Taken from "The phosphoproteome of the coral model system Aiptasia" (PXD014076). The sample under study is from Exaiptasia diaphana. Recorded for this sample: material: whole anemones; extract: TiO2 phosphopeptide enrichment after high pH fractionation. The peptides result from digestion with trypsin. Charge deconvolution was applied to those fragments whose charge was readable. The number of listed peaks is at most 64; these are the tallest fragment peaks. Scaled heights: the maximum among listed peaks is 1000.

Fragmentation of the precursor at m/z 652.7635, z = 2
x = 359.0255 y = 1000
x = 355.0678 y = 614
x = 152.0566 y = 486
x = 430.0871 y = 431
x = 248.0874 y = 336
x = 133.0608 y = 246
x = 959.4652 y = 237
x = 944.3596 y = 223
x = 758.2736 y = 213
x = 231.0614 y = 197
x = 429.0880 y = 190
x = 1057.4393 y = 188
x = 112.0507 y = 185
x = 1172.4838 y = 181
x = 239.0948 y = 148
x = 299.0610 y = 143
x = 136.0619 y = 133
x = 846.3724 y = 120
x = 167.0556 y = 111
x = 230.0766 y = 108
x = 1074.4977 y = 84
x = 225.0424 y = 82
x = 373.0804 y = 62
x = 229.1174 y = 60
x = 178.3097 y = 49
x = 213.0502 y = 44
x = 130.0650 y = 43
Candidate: KGS(+79.97)FEEWLDN (90%)
Modified residues: phosphorylation on S3 | Monoisotopic mass: 1303.5122 Da | Precursor error: +0.2 ppm | Bond coverage: 4 of 9 | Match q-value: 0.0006 | Source protein: Enoyl-CoA hydratase (A0A913XY50) | Protein positions: 285-294 | Observed mass: 1303.512 Da | Order taken from the database: K1-E6
Fragment assignments: 248.0874 is y2 | 133.0608 is y1 | 959.4652 is b8-H3PO4 | 944.3596 is b7 | 758.2736 is b6 | 231.0614 is y2-NH3 | 1057.4393 is b8 | 846.3724 is b7-H3PO4 | 230.0766 is y2-H2O | 1074.4977 is b9-H3PO4